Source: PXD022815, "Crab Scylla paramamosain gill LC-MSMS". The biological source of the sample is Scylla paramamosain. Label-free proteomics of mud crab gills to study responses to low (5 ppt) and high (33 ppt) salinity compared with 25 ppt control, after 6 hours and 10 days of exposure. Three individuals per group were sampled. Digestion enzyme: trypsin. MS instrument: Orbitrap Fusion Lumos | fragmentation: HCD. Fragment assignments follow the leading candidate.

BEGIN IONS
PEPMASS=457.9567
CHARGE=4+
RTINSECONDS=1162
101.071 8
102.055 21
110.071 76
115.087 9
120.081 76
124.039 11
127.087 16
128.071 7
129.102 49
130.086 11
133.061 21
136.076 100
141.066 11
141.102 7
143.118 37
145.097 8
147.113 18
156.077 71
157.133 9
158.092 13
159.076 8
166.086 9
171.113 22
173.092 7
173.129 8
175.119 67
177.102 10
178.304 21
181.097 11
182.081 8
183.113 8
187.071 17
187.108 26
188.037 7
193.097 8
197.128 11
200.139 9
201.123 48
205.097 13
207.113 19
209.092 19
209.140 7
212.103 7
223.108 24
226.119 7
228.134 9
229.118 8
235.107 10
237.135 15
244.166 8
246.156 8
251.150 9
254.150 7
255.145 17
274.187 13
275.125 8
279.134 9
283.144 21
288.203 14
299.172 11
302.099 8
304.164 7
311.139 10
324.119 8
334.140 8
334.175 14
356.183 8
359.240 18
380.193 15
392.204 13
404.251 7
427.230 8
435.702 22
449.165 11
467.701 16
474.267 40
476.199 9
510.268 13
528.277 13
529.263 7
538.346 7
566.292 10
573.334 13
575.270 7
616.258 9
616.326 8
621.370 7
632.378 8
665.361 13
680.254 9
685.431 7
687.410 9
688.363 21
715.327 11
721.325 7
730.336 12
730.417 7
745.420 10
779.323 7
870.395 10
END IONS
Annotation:
m/z 156.077: y1 +H
m/z 255.145: y2 +V
m/z 392.204: y3 +H
m/z 529.263: y4 +H
m/z 730.336: y6 +NS
m/z 467.701: y8^2 +GM[+15.9949]
m/z 171.113: b2 +VA
m/z 334.175: b3 +Y
m/z 237.135: y2-H2O
m/z 870.395: y8-CH4SO
m/z 435.702: y8-CH4SO^2
m/z 779.323: b14-NH3^2
m/z 143.118: a2
m/z 302.099: internal GED
m/z 334.140: internal FGE
m/z 449.165: internal FGED
m/z 476.199: internal NSHH
m/z 102.055: E immonium
m/z 110.071: H immonium
m/z 120.081: F immonium
m/z 136.076: Y immonium
Best match: VAYFGEDIGM[+15.9949]NSHHVH [highly likely]
Mods: oxidation on M10
Molecular formula: C80H113N23O25S
Precursor error: -1.2 ppm
Explained intensity: 36%
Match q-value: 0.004
Measured neutral mass: 1827.798 Da
Cleavage: one end was not made by the enzyme
Order not fixed by the main ion series: V1-A2, F4-I8, G9-M10, N11-S12